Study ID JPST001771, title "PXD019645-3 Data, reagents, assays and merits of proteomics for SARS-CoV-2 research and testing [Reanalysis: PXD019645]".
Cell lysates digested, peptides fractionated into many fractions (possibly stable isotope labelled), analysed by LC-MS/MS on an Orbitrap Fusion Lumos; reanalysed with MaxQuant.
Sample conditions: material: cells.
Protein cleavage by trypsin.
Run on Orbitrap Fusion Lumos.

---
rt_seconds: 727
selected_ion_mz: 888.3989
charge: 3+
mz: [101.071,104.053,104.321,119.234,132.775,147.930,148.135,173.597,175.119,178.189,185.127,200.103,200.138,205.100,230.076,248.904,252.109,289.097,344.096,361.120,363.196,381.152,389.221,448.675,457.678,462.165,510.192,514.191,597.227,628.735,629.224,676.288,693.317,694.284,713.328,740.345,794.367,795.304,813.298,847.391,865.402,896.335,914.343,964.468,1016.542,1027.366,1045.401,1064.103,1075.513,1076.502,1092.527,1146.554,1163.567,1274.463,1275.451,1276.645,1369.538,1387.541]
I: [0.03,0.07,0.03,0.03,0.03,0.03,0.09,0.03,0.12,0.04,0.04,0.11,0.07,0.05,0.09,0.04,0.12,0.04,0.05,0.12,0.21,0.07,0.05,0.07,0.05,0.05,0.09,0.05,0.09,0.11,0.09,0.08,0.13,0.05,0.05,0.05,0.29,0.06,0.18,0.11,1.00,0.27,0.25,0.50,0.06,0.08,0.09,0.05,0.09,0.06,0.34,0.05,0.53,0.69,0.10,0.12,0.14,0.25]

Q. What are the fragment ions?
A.
865.402,y8
1274.463,b11
1163.567,y11
964.468,y9
1092.527,y10
794.367,y7
896.335,b8-H2O
914.343,b8
1387.541,b12
363.196,y3
813.298,b7
1369.538,b12-H2O
693.317,y6
175.119,y1
1276.645,y12
252.109,b2
361.120,internal-MND
628.735,b11-H2O^2
847.391,y8-H2O
200.103,internal-AQ
230.076,internal-ND
629.224,b11-NH3^2
597.227,b5
1075.513,y10-NH3
510.192,b4
1045.401,b9
1027.366,b9-H2O
676.288,y6-NH3
448.675,b8-H2O^2
104.053,Imm-M
381.152,b3
457.678,b8^2
514.191,b9-H2O^2
694.284,b12^2
462.165,internal-TMND
185.127,internal-LA
101.071,Imm-Q

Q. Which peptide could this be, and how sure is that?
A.
- NHEESSETMNDLLAQVATNTDTSR: 0.98

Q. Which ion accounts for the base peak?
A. The peak at m/z 865.402 belongs to y8, i.e. the last 8 residues (ATNTDTSR), charge 1+.

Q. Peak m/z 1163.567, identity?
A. The peak at m/z 1163.567 belongs to y11, i.e. the last 11 residues (AQVATNTDTSR), charge 1+.

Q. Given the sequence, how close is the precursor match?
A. Using the theoretical m/z of 888.3998, one obtains an error of -1.0 ppm.

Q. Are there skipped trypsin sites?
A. No missed sites.